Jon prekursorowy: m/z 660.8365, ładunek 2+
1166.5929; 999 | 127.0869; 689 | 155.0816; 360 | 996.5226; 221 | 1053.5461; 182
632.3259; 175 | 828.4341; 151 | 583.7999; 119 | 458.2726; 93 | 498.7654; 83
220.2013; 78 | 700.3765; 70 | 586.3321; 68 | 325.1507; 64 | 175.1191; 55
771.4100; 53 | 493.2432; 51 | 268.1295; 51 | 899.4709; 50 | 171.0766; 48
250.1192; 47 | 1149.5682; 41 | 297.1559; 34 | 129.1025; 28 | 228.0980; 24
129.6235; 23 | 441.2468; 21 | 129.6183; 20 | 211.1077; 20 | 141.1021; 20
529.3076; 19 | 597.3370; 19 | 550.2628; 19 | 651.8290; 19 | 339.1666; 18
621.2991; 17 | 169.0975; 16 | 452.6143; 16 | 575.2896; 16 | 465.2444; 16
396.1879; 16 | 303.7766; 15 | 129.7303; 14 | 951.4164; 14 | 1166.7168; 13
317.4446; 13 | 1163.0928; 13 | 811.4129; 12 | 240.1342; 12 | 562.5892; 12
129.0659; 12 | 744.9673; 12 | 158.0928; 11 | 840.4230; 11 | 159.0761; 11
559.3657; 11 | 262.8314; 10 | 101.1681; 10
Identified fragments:
- y1 +R, 175.1191
- y4 +P(ox)GL, 458.2726
- y5 +A, 529.3076
- y6 +G, 586.3321
- y7 +N, 700.3765
- y8 +A, 771.4100
- y9 +G, 828.4341
- y10 +A, 899.4709
- y11 +P, 996.5226
- y11 2+, 498.7654
- y12 +G, 1053.5461
- y13 +P(ox), 1166.5929
- y13 2+, 583.7999
- y14 2+ +P, 632.3259
- b2 +GP, 155.0816
- b3 +P(ox), 268.1295
- b4 +G, 325.1507
- b6 +PA, 493.2432
- b7 +G, 550.2628
- b8 +A, 621.2991
- y1-NH3, 158.0928
- y4-NH3, 441.2468
- y9-NH3, 811.4129
- y13-NH3, 1149.5682
- y13-NH3 2+, 575.2896
- b3-H2O, 250.1192
- a2, 127.0869
- a3, 240.1342
- a4, 297.1559
- a6, 465.2444
- prec-H2O 2+, 651.8290
- internal-AG, 129.0659
- internal-PA-CO, 141.1021
- internal-PA, 169.0975
- internal-P(ox)G, 171.0766
- internal-PP(ox), 211.1077
- internal-P(ox)GPA, 339.1666
- internal-P(ox)GPAG, 396.1879
Sequences that fit:
- GPP(ox)GPAGANGAP(ox)GLR - 75%
- something else - 25%
Precursor neutral mass: 1319.658 Da

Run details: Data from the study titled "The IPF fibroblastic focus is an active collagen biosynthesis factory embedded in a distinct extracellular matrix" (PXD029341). Organism: Homo sapiens. Protease used: trypsin. How were the spectra acquired? On Q Exactive HF, using HCD.